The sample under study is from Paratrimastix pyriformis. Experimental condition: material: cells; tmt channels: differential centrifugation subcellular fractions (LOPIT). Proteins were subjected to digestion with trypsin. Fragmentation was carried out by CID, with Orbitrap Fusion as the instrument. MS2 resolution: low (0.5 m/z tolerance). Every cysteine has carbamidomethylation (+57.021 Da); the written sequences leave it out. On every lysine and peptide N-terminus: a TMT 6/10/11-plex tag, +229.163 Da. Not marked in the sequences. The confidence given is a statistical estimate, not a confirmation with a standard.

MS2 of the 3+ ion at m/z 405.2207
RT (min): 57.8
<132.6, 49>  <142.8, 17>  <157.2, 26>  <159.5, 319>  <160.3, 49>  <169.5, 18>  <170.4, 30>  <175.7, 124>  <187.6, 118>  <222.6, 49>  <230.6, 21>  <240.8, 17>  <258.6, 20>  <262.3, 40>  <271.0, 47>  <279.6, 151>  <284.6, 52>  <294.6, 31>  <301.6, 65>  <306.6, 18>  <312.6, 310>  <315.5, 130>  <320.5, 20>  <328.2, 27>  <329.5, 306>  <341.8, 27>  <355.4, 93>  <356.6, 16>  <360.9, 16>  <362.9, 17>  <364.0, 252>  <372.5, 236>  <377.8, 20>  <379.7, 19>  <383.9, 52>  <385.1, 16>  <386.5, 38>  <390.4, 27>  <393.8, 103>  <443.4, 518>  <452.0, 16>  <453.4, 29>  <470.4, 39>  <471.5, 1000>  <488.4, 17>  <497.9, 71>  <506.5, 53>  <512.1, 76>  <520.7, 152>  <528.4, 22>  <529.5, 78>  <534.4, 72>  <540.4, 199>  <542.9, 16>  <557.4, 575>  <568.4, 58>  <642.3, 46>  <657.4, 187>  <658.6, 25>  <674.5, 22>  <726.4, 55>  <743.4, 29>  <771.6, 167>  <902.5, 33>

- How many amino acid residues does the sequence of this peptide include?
  The peptide has 8 residues.

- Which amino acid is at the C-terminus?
  Arginine (R).

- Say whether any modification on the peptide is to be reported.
  No modifications to list.

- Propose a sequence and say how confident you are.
  1. VAAWNMHR - 0.99

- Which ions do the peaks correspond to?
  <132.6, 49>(unassigned)  <142.8, 17>(unassigned)  <157.2, 26>(unassigned)  <159.5, 319>(immonium W)  <160.3, 49>(unassigned)  <169.5, 18>(unassigned)  <170.4, 30>(unassigned)  <175.7, 124>(unassigned)  <187.6, 118>(unassigned)  <222.6, 49>(unassigned)  <230.6, 21>(unassigned)  <240.8, 17>(unassigned)  <258.6, 20>(unassigned)  <262.3, 40>(unassigned)  <271.0, 47>(unassigned)  <279.6, 151>(y(4)(2+))  <284.6, 52>(unassigned)  <294.6, 31>(unassigned)  <301.6, 65>(unassigned)  <306.6, 18>(unassigned)  <312.6, 310>(unassigned)  <315.5, 130>(unassigned)  <320.5, 20>(unassigned)  <328.2, 27>(unassigned)  <329.5, 306>(b(4)(2+))  <341.8, 27>(unassigned)  <355.4, 93>(unassigned)  <356.6, 16>(unassigned)  <360.9, 16>(unassigned)  <362.9, 17>(unassigned)  <364.0, 252>(y(5)-NH3(2+))  <372.5, 236>(y(5)(2+) or a(2))  <377.8, 20>(unassigned)  <379.7, 19>(unassigned)  <383.9, 52>(unassigned)  <385.1, 16>(unassigned)  <386.5, 38>(b(5)(2+))  <390.4, 27>(unassigned)  <393.8, 103>(unassigned)  <443.4, 518>(y(3))  <452.0, 16>(unassigned)  <453.4, 29>(b(3)-H2O)  <470.4, 39>(unassigned)  <471.5, 1000>(b(3))  <488.4, 17>(unassigned)  <497.9, 71>(unassigned)  <506.5, 53>(unassigned)  <512.1, 76>(unassigned)  <520.7, 152>(b(7)(2+))  <528.4, 22>(unassigned)  <529.5, 78>(unassigned)  <534.4, 72>(unassigned)  <540.4, 199>(y(4)-NH3)  <542.9, 16>(unassigned)  <557.4, 575>(y(4))  <568.4, 58>(unassigned)  <642.3, 46>(unassigned)  <657.4, 187>(unassigned)  <658.6, 25>(unassigned)  <674.5, 22>(unassigned)  <726.4, 55>(y(5)-NH3)  <743.4, 29>(y(5))  <771.6, 167>(b(5))  <902.5, 33>(unassigned)

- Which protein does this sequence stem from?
  dihydropyrimidine dehydrogenase (NADP(+)) (PAPYR_2780, A0ABQ8UP25), residues 489 to 496.